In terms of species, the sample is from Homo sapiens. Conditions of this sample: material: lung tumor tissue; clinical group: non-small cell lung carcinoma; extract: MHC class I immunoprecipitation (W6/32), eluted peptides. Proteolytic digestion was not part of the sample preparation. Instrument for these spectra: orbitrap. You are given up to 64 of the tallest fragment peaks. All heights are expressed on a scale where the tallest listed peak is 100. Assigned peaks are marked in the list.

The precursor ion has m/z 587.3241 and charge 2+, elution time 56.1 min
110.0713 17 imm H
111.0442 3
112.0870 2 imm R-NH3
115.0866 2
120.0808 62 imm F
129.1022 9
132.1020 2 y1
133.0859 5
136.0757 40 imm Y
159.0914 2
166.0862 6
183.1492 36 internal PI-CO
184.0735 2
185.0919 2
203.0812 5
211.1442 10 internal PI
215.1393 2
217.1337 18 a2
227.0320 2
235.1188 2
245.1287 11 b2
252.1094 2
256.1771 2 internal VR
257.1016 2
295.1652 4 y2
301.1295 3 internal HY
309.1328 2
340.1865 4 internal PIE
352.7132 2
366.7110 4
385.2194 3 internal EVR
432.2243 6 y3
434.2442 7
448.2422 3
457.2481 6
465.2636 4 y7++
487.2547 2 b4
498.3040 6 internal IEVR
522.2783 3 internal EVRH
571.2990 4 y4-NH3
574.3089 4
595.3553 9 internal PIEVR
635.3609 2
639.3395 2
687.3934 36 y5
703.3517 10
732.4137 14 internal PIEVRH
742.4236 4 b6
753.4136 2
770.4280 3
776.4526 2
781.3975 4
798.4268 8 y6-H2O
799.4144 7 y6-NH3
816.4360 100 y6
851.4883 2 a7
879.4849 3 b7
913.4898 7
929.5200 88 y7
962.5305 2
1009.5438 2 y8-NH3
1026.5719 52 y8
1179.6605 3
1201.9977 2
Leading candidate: FPIEVRHYL
Chance of being right: 99%
Other possibilities: none in contention
Formula: C57H84N14O13 | Calculated monoisotopic mass: 1172.6342 Da | Bonds covered: 7 of 8 | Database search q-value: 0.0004